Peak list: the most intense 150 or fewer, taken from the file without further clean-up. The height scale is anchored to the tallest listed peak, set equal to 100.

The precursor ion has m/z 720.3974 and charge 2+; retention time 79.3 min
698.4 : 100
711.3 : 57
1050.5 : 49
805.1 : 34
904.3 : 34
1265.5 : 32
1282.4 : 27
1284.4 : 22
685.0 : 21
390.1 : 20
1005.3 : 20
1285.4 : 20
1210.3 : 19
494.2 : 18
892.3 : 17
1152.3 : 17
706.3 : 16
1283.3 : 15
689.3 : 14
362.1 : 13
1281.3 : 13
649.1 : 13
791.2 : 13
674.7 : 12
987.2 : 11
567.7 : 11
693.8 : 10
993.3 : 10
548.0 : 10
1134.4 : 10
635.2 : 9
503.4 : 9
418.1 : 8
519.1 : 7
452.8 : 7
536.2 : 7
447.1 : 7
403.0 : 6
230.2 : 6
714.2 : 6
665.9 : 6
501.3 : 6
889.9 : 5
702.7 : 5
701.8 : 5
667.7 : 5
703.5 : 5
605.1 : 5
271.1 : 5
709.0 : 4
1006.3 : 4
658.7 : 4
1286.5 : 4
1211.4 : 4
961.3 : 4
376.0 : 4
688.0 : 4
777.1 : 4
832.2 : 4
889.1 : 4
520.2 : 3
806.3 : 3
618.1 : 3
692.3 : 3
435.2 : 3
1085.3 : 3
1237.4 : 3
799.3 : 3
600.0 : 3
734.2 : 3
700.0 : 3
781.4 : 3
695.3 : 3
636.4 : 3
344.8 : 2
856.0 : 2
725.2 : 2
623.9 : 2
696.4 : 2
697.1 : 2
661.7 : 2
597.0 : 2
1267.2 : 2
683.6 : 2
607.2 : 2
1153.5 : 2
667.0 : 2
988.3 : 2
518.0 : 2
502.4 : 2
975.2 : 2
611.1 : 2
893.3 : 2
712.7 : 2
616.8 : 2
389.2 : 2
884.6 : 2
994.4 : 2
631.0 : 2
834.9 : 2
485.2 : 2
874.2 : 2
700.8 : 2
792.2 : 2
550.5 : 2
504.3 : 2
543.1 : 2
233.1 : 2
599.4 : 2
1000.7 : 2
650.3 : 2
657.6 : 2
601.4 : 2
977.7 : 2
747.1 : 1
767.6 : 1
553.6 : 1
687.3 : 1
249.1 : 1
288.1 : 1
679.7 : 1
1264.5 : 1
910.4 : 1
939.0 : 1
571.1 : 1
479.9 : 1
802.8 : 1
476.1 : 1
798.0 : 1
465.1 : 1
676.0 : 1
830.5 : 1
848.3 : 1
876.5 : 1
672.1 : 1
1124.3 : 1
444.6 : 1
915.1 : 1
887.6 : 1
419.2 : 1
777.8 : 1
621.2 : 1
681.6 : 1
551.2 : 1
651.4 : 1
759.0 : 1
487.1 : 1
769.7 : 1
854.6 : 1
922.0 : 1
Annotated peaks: 435.2: y3; 536.2: y4; 635.2: y5; 734.2: y6; 791.2: y7; 892.3: y8; 993.3: y9; 1050.5: y10; 390.1: b1; 447.1: b2; 548.0: b3; 649.1: b4; 706.3: b5; 805.1: b6; 904.3: b7; 1005.3: b8; 1152.3: b9; 1265.5: b10; 418.1: y3-NH3; 518.0: y4-H2O; 519.1: y4-NH3; 618.1: y5-NH3; 987.2: b8-H2O; 1134.4: b9-H2O; 362.1: a1; 711.3: precursor-H2O++; 419.2: y3-NH3 13C; 792.2: y7 13C; 806.3: b6 13C; 893.3: y8 13C; 988.3: b8-H2O 13C; 994.4: y9 13C; 1006.3: b8 13C; 1153.5: b9 13C
Plausible peptides:
- [+229.1629]-C[+57.0215]GTTGVVTFIR - confident
Mods: a TMT 6/10/11-plex tag on the N-terminus and carbamidomethylation on C1 | Theoretical neutral mass: 1438.7805 Da | Bond coverage: 10 of 10 | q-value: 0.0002 | Protein match: Protein phosphatase 1E (Ppm1e, Q80TL0) | Organism: Mus musculus | Neutral mass: 1438.780 Da

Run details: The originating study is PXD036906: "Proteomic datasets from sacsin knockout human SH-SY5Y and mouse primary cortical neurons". The sample material stems from Mus musculus. The proteins underwent trypsin digestion. Ion dissociation was performed by CID. MS2 resolution: low (0.5 m/z tolerance).